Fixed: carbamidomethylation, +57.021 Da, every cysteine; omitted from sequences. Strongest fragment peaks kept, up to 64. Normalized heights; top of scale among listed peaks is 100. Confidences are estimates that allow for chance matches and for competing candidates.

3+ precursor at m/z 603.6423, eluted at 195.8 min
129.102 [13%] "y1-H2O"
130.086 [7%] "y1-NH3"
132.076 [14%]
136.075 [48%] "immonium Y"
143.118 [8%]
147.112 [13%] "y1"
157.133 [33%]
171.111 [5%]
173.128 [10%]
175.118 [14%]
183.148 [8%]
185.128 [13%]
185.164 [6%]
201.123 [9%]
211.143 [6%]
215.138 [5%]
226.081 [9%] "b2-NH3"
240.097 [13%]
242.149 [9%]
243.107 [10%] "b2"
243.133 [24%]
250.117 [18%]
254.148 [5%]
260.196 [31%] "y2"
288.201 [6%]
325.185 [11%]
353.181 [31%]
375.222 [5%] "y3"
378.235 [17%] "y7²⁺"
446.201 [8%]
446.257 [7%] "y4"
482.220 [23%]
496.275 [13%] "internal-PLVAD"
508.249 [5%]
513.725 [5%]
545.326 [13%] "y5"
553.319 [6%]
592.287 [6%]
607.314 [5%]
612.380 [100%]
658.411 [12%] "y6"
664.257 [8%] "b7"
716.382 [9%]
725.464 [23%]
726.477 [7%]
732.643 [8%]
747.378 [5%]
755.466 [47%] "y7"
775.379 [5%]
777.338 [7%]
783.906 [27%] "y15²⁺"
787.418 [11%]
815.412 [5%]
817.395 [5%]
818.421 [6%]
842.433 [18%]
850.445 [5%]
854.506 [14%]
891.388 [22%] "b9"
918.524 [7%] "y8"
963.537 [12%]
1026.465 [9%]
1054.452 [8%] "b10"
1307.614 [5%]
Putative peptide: NQGGLGDINYPLVADLK + a sodium ion in place of a proton (+21.982 Da) (site open)
Confidence: strong

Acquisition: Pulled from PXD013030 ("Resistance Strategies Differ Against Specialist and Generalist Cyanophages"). Conditions of this sample: organism: Synechococcus; treatment: cyanophage infection. The protein sample was treated with trypsin for digestion. Instrument: Q Exactive (fragmentation by HCD).